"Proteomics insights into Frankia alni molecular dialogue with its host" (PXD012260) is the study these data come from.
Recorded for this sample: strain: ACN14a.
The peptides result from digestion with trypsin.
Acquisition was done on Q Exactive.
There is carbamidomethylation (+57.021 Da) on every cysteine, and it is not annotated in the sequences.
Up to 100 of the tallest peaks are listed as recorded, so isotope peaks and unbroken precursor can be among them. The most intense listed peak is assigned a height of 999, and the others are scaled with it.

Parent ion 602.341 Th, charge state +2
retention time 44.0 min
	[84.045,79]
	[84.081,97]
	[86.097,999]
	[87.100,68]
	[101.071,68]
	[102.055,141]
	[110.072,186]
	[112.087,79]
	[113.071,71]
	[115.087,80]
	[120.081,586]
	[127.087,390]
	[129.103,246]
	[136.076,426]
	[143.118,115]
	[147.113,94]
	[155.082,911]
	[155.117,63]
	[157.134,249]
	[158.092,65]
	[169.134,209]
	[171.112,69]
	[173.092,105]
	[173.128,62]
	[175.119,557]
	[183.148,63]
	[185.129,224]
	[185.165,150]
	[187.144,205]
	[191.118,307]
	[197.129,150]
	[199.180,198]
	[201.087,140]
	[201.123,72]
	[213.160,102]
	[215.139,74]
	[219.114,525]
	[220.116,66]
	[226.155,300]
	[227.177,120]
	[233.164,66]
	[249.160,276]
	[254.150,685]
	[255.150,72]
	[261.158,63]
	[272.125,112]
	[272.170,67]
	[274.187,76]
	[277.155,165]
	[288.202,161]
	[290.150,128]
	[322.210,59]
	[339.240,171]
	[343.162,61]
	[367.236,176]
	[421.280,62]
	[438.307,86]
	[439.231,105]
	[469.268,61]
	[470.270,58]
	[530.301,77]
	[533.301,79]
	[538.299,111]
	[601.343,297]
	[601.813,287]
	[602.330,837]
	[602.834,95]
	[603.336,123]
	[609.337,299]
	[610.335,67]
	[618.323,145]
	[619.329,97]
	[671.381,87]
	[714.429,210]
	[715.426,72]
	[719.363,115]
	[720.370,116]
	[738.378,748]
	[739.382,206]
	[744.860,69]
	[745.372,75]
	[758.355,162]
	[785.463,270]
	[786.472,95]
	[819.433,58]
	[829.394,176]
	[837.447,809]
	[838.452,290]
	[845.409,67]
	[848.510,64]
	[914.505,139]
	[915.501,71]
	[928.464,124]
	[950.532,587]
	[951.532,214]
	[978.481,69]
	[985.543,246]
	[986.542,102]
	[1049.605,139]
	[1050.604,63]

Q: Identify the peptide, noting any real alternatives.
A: GPVLVEAVTYR
Est. probability: 99%
Runners-up: none found

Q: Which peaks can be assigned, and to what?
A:
ion	m/z
y1 +R	175.119
y3 +TY	439.231
y4 +V	538.299
y5 +A	609.337
y6 +E	738.378
y7 +V	837.447
y8 +L	950.532
y9 +V	1049.605
b2 +GP	155.082
b3 +V	254.150
b4 +L	367.236
y1-NH3	158.092
y6-H2O	720.370
y7-H2O	819.433
a2	127.087
a3	226.155
a4	339.240
int. AV-CO	143.118
int. PV-CO	169.134
int. AV	171.112
int. EA-CO	173.092
int. VT-CO	173.128
int. VL-CO	185.165
int. PV	197.129
int. EA	201.087
int. VT	201.123
int. VL	213.160
imm. E-H2O	84.045
imm. L/I	86.097
imm. E	102.055
imm. R-NH3	112.087
imm. Y	136.076
imm. L/I M+1	87.100
y6 M+1	739.382
y7 M+1	838.452
y8 M+1	951.532
y9 M+1	1050.604
Looks chimeric with: FAAEALAQNLR (2+), giving b2 219.114, y2 288.202, b3 290.150, y5 601.343, y6 714.429, y7 785.463, y8 914.505, y9 985.543